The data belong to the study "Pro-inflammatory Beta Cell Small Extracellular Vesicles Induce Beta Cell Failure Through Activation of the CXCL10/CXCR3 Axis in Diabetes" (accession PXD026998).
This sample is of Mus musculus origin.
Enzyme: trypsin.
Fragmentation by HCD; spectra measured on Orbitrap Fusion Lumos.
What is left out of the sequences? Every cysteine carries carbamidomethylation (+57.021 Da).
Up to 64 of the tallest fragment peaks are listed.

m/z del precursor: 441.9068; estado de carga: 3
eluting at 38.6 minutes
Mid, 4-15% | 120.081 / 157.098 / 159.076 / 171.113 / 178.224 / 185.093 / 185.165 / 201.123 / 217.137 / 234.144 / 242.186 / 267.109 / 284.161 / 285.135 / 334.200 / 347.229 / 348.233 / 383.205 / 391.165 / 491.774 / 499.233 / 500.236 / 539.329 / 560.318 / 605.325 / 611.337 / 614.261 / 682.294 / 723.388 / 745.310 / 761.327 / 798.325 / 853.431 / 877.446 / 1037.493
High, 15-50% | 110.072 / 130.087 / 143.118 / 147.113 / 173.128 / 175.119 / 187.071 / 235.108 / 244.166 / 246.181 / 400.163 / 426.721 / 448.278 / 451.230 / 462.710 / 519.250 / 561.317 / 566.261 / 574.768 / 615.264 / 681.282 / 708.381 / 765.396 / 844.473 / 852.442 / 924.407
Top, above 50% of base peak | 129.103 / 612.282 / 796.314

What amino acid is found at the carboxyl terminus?
R = arginine.

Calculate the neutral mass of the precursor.
Result 1322.699 Da; calc: (m/z − 1.00728) × 3.

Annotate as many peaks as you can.
ion	m/z
immonium H	110.072
a2	143.118
b2	171.113
y1	175.119
a3	244.166
y7 2+	383.205
y8 2+	426.721
y5	611.337
y6	708.381
y7	765.396
y8	852.442

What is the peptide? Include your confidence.
AVTSISGPGEHLR
Match confidence: 0.99